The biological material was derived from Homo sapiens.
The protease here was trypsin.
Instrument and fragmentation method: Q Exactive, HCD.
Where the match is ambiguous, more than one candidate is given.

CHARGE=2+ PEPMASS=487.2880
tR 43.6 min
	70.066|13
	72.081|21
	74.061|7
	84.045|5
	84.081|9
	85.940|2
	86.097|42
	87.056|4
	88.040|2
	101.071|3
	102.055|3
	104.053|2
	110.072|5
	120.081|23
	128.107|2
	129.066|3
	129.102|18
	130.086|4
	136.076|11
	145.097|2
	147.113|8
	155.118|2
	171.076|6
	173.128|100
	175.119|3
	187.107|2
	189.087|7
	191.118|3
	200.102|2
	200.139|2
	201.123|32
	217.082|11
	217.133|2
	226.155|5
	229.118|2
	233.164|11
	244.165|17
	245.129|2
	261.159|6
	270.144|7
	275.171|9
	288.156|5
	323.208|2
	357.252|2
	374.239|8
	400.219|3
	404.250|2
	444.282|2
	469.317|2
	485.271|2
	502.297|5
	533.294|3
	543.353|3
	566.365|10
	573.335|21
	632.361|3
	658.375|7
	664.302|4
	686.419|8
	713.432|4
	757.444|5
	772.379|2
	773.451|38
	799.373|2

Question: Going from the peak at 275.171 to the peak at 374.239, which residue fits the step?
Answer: The interval measures 99.068 and matches valine (V), residue mass 99.068.

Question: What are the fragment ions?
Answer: 147.113 = y1 | 275.171 = y3 | 374.239 = y4 | 502.297 = y5 | 573.335 = y6 | 686.419 = y7 | 773.451 = y8 | 201.123 = b2 | 288.156 = b3 | 129.102 = y1-18 | 130.086 = y1-17 | 200.139 = y2-18 | 485.271 = y5-17 | 270.144 = b3-18 | 173.128 = a2 | 129.066 = internal GA | 200.102 = internal AQ | 400.219 = internal SLAQ | 72.081 = imm. V | 84.045 = imm. Q-17 | 84.081 = imm. K-17 | 86.097 = imm. L/I | 101.071 = imm. Q

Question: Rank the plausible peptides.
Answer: SLSLAQVGAK - 0.99

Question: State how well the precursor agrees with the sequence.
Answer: Compared with the calculated m/z (487.2875), the error amounts to +1.1 ppm.

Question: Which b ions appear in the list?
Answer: b2 and b3.

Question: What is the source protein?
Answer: Serpin B5 (SERPINB5, P36952), residues 38 to 47.